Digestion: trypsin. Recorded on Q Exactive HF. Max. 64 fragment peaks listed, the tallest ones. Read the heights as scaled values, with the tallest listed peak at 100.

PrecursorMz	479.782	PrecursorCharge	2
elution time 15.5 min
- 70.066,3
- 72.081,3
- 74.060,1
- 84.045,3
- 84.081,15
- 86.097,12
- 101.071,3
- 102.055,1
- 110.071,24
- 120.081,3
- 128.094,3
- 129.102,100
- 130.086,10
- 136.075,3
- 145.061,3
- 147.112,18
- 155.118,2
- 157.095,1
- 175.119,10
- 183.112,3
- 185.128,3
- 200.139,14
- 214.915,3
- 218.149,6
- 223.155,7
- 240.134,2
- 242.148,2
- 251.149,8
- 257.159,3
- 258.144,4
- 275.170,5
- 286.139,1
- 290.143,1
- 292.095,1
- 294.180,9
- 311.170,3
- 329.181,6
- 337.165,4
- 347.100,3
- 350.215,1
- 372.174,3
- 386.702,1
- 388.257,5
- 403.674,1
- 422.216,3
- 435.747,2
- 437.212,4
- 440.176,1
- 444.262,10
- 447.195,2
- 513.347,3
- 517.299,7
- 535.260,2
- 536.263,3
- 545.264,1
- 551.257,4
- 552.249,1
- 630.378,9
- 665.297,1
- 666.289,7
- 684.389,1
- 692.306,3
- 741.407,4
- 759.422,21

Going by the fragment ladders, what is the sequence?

The precursor is at m/z 479.782, its charge is 2+, and its neutral mass is 957.549 Da.

Take water plus a proton (19.018) as the start and read the y series from the C-terminus:
y1 147.112: +128.094 = K
y2 275.170: +128.058 = Q
y3 388.257: +113.087 = L/I
y4 517.299: +129.042 = E
y5 630.378: +113.079 = L/I
y6 759.422: +129.044 = E
From the final y ion to the full peptide (MH+): 199.13 = a gap that fits A + K (order open)

b ladder as read from the N-terminus, with a proton (1.007) as the base:
b2 200.139: +199.132 = a gap that fits A + K (order open)
b3 329.181: +129.042 = E
b(n) 684.389: +355.208 = an unassigned stretch
Step from the last b ion to MH+ less water: 256.16 = a gap that fits K + Q (order open)

These singly charged ions give only part of the sequence: [199.132]ELELQK. L stands for leucine or isoleucine, which have the same mass.

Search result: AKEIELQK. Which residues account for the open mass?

AK accounts for the 199.132 gap (calc. 199.132).
Its calculated mass is 957.549 Da, and the precursor gives 957.549.

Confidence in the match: 0.99
Fragment annotation:
129.102 y1-H2O
759.422 y6
147.112 y1
84.081 immonium K-NH3
200.139 b2
86.097 immonium L/I
444.262 y7++
130.086 y1-NH3
630.378 y5
517.299 y4
329.181 b3
275.170 y2
388.257 y3
258.144 y2-NH3
741.407 y6-H2O
257.159 y2-H2O
311.170 b3-H2O
84.045 immonium E-H2O
183.112 b2-NH3
372.174 internal EIE
101.071 immonium Q
435.747 y7-NH3++
102.055 immonium E
684.389 b6
Likely co-fragmented peptide: SGM(ox)NNFDR (2+), giving b2 145.061, y1 175.119, y2 290.143, b3 292.095, y3 437.212, y4 551.257, y5 665.297